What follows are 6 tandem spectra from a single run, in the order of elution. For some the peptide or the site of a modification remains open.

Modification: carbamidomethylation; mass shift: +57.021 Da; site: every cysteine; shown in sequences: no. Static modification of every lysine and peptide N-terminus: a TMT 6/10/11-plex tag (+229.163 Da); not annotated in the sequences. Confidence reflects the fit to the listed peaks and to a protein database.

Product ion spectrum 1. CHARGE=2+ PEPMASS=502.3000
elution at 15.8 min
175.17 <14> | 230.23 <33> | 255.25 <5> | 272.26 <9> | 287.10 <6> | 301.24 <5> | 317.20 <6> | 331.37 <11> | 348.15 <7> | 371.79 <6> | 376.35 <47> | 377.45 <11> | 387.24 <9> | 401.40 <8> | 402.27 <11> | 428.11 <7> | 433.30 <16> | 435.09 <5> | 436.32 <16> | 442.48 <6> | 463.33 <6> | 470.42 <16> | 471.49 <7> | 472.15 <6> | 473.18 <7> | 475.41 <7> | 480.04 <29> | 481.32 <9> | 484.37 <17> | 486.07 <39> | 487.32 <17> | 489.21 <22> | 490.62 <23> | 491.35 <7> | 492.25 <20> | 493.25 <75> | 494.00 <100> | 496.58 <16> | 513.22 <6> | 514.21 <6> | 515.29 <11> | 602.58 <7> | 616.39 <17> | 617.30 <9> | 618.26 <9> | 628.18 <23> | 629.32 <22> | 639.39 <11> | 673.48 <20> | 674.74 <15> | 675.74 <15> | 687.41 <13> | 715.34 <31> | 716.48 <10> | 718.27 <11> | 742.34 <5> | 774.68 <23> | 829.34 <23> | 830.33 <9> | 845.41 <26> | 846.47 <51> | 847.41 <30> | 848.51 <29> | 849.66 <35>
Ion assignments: no assignments
Putative peptide: unassigned
Precursor neutral mass: 1002.585 Da

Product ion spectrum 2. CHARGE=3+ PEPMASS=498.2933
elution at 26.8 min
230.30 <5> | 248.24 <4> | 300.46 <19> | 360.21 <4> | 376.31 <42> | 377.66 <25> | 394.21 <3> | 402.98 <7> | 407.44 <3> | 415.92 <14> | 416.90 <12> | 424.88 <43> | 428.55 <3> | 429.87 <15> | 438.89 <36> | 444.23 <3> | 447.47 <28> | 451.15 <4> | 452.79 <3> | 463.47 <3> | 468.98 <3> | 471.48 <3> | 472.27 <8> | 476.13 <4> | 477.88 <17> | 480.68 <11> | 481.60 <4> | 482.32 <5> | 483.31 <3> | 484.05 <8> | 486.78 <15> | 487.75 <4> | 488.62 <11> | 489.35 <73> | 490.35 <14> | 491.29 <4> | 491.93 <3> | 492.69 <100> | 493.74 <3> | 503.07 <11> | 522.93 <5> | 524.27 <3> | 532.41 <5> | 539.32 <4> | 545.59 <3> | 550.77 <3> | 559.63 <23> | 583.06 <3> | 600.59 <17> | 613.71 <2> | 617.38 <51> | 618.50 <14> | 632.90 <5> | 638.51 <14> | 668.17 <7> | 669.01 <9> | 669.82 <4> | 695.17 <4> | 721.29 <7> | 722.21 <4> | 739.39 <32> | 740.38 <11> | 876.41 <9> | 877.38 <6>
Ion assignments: 376.31 (y1), 489.35 (y2), 617.38 (y3), 377.66 (y4²⁺), 524.27 (b2), 739.39 (b4), 876.41 (b5), 438.89 (b5²⁺), 503.07 (b6²⁺), 559.63 (b7²⁺), 429.87 (b5-H2O²⁺), 490.35 (y2 13C), 618.50 (y3 13C), 740.38 (b4 13C), 877.38 (b5 13C)
Putative peptide: FFNTHQLK
Est. probability: 90%
Molecular formula: C65[13C]8H111N15[15N]2O16; Intensity explained: 44%; Protein: E3 ubiquitin-protein ligase TRIP12 (TRIP12, Q14669); Precursor neutral mass: 1491.858 Da

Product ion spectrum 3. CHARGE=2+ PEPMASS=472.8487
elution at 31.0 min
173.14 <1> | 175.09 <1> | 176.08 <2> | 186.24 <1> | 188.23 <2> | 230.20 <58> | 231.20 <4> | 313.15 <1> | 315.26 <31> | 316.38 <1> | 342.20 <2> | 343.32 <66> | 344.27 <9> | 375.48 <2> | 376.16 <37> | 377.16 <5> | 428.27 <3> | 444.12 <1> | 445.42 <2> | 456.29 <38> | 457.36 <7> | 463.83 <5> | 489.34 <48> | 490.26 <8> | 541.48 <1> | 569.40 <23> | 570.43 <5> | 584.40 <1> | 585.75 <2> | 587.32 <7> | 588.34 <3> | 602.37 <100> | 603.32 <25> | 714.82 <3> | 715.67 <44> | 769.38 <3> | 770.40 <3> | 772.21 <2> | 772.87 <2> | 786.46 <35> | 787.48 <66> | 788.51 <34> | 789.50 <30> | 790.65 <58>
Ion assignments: no assignments
Putative peptide: not identified
Precursor neutral mass: 943.683 Da

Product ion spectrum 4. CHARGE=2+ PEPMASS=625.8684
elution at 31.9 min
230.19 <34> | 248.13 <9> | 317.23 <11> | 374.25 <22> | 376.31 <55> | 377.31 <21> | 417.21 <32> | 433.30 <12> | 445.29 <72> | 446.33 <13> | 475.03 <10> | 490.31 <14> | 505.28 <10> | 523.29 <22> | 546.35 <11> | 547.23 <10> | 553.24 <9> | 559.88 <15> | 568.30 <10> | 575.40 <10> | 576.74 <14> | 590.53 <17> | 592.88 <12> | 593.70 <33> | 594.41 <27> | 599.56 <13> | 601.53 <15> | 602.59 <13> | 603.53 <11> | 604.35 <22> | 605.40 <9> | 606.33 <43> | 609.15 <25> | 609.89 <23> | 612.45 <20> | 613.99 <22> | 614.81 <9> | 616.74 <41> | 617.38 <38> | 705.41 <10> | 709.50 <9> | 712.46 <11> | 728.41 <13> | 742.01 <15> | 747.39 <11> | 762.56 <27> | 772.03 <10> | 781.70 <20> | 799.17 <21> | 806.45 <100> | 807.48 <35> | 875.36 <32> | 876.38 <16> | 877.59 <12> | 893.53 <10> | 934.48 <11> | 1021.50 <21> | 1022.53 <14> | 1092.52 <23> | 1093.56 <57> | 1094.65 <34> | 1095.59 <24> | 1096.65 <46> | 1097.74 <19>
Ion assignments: 376.31 (y1), 523.29 (y2), 709.50 (y3), 806.45 (y4), 934.48 (y6), 317.23 (b1), 374.25 (b2), 445.29 (b3), 728.41 (b5), 875.36 (b6), 505.28 (y2-H2O), 417.21 (a3), 616.74 (parent-H2O²⁺), 446.33 (b3 13C), 807.48 (y4 13C), 876.38 (b6 13C)
Putative peptide: SGAPWFK
Est. probability: 90%
Molecular formula: C55[13C]8H93N11[15N]2O13; Intensity explained: 35%; Protein: Nexilin (NEXN, Q0ZGT2); Precursor neutral mass: 1249.722 Da

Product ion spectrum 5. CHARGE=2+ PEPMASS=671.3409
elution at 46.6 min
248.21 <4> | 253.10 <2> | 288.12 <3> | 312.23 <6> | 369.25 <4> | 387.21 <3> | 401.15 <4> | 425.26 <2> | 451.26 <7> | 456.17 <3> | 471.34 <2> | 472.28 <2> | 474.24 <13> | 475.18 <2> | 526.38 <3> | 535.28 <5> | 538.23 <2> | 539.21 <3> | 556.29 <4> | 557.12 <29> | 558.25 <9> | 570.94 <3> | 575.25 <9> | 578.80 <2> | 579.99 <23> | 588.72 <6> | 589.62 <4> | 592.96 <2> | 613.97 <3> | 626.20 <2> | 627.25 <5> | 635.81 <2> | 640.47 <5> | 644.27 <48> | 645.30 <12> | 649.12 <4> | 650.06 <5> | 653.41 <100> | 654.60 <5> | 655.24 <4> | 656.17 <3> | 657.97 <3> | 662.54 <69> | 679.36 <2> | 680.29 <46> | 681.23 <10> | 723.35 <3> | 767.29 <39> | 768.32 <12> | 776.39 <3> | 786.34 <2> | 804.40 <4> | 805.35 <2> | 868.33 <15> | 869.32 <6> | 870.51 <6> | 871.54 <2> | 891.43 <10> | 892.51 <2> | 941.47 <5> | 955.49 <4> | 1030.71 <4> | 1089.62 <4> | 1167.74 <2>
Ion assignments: no assignments
Putative peptide: unknown
Precursor neutral mass: 1340.667 Da

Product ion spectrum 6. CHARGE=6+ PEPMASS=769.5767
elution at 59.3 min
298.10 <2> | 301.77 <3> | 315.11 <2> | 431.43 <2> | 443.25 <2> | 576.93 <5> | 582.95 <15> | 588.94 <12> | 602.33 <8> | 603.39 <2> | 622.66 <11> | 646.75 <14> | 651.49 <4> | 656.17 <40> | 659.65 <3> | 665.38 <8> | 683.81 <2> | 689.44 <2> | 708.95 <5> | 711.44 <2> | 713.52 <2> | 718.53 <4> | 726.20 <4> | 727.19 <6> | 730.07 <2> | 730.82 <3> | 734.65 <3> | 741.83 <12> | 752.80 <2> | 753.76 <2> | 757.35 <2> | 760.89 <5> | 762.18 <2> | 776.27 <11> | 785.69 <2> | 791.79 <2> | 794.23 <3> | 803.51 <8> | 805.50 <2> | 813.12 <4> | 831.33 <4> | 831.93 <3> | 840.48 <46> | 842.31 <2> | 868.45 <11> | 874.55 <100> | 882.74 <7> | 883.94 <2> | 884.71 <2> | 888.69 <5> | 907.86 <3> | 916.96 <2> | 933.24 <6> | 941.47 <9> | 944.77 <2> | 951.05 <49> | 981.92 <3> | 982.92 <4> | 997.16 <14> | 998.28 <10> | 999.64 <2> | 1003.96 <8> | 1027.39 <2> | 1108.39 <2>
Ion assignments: no assignments
Putative peptide: no peptide assigned
Precursor neutral mass: 4611.417 Da

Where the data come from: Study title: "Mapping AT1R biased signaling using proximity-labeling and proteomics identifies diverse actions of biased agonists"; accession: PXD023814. Source species: Homo sapiens. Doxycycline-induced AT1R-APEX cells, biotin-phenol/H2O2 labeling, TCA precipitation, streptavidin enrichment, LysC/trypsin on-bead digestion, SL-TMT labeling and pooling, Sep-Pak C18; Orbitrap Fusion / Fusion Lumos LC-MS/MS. Recorded for this sample: material: cells (streptavidin-enriched proximity-labeled proteins); genotype: doxycycline-inducible AT1R-APEX overexpression; extract: biotin-streptavidin enrichment; method: TMT multiplexed labeling, Orbitrap. Protein cleavage by trypsin. Fragmentation was done with CID. MS2 resolution: low (0.5 m/z tolerance).